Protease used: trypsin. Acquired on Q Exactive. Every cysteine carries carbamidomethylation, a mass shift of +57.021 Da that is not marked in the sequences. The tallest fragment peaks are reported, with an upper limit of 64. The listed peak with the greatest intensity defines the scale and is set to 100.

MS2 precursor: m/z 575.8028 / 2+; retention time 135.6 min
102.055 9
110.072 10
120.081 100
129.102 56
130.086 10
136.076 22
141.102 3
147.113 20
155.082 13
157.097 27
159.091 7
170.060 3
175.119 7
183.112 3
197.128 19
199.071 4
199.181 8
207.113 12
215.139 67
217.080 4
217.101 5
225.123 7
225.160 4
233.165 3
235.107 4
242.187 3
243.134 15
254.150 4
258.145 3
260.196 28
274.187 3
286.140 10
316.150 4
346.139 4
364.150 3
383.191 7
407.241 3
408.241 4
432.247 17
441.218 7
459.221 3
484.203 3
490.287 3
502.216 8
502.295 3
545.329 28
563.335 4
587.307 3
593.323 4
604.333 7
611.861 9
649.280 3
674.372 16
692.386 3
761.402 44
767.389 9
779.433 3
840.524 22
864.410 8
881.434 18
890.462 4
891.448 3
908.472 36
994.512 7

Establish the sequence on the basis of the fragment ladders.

The precursor m/z of 575.8028 at charge 2+ translates to a neutral mass of 1149.591 Da.

y series, read from the C-terminus, starting from water plus a proton (19.018):
y1 147.113: +128.095 = K
y2 260.196: +113.083 = L/I
y4 432.247: +172.051 = a gap that fits D + G (order open)
y5 545.329: +113.082 = L/I
y6 674.372: +129.043 = E
y7 761.402: +87.030 = S
y8 908.472: +147.070 = F
How far from the last y ion to MH+? 242.13 = a gap that fits E + L/I, or K + N (order open)

The steps fix {242.13}FSEL{172.051}LK, where a mass stands for residues that they leave open. Any L could be I.

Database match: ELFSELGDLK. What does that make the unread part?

Gap 242.13 -> EL (242.127)
Gap 172.051 -> GD (172.048)
Total: 1149.592 Da calculated, 1149.591 Da from the precursor.

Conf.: 0.99
Peak annotations: 102.055 is a1, 120.081 is imm F, 129.102 is y1-H2O, 130.086 is y1-NH3, 147.113 is y1, 199.071 is internal SE-H2O, 207.113 is internal FS-CO, 215.139 is a2, 217.080 is internal SE, 225.123 is b2-H2O, 235.107 is internal FS, 242.187 is y2-H2O, 243.134 is b2, 260.196 is y2, 286.140 is internal LGD, 346.139 is internal FSE-H2O, 364.150 is internal FSE, 432.247 is y4, 459.221 is b4-H2O, 545.329 is y5, 674.372 is y6, 761.402 is y7, 890.462 is y8-H2O, 891.448 is y8-NH3, 908.472 is y8